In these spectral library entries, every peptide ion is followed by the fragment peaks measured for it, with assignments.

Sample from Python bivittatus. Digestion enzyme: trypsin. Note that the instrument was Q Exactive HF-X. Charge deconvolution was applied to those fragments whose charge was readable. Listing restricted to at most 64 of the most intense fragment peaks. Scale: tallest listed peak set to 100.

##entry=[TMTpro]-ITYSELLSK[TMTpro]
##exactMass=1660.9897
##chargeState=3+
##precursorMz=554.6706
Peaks
110.07/7;119.05/2;120.08/2
136.08/36 "immonium Y";173.13/1 "internal-LS-CO";175.12/2
199.07/10 "internal-SE-H2O";199.18/4 "internal-LL-CO";201.12/3 "internal-LS"
215.14/3 "internal-EL-CO";217.08/6 "internal-SE";227.18/1 "internal-LL"
230.17/6;232.18/2;233.09/4
233.18/4;243.13/3 "internal-EL";269.68/1 "y2²⁺"
286.69/2;305.21/8 "intact tag";323.23/2
332.70/2;334.14/4;343.23/2
376.25/3;385.22/2;388.29/3
390.30/5 "a1";418.30/25 "b1";451.32/34 "y1"
475.32/3;489.34/4;493.29/2
501.33/8 "b2-H2O";519.35/28 "b2";537.35/2
538.35/100 "y2";548.34/4;572.37/5
588.41/1;590.38/11;633.43/4 "y3-H2O"
645.39/1;651.44/29 "y3";654.42/4 "a3"
664.40/5 "b3-H2O";682.41/24 "b3";685.46/2
703.47/11;741.45/2 "a4";746.51/1 "y4-H2O"
751.43/36 "b4-H2O";764.52/4 "y4";769.44/21 "b4"
804.52/3;832.51/32;852.48/2
870.49/11 "a5";880.47/21 "b5-H2O";897.48/2
898.48/90 "b5";945.59/2;983.57/3 "a6"
1011.57/20 "b6"
Probability correct: 99%

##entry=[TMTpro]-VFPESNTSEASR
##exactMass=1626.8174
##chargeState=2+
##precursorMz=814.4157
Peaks
112.09/1 "immonium R-NH3";158.09/2 "y1-NH3";175.12/8 "y1"
227.10/1 "internal-PE";230.17/6;233.18/3
245.12/2 "y2-NH3";262.15/1 "y2";304.23/1
305.21/9 "intact tag";316.16/2 "y3-NH3";323.22/1
333.19/8 "y3";376.29/13 "a1";404.28/34 "b1"
462.23/1 "y4";523.36/3 "a2";549.26/2 "y5"
551.35/18 "b2";650.31/2 "y6";747.33/2 "y7-NH3"
764.35/1 "y7";777.45/5 "b4";851.39/11 "y8"
864.48/2 "b5";978.52/2 "b6";980.43/2 "y9"
1059.47/1 "y10-H2O";1060.46/2 "y10-NH3";1061.56/1 "b7-H2O"
1077.48/25 "y10";1079.57/3 "b7";1206.54/1 "y11-H2O"
1207.53/2 "y11-NH3";1224.55/25 "y11";1295.65/2 "b9"
1323.62/3;1380.64/1;1395.65/3
1398.66/4;1423.66/2;1428.68/1
1436.67/1;1449.67/5;1453.68/12
1466.69/36;1471.70/72;1499.70/6
1583.80/2;1609.81/5;1627.82/100 "precursor"
Probability correct: 99%

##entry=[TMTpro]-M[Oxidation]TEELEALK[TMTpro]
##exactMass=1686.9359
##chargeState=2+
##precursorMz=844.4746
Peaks
110.07/3;136.08/3;175.12/2
179.17/2;209.59/2;230.17/7
232.18/2;233.18/5;276.22/2
277.22/3;305.21/6 "intact tag";323.22/4
360.26/1;388.25/3;388.29/2
404.28/1;420.24/1;451.32/18 "y1"
452.25/3 "b1";489.30/1 "b2-CH4SO";522.36/1
559.30/1;564.40/7 "y2";580.36/1
618.34/3 "b3-CH4SO";635.44/10 "y3";682.34/2 "b3"
747.38/6 "b4-CH4SO";764.48/5 "y4";790.46/1
811.38/3 "b4";813.44/1;835.47/2 "precursor-H2O²⁺"
860.47/5 "b5-CH4SO";877.57/4 "y5";924.47/3 "b5"
989.51/9 "b6-CH4SO";1006.61/3 "y6";1053.51/5 "b6"
1060.55/9 "b7-CH4SO";1124.55/5 "b7";1135.65/5 "y7"
1173.63/7 "b8-CH4SO";1219.67/1 "y8-NH3";1236.70/3 "y8"
1237.62/3 "b8";1244.67/3;1319.74/3
1391.78/2;1394.78/2;1444.79/4
1450.81/2;1462.81/37;1466.82/7
1467.83/18;1491.80/1;1511.79/1
1526.81/14;1530.82/10;1537.91/2
1605.94/4;1623.94/100;1672.92/2
1687.94/44 "precursor"
Probability correct: 99%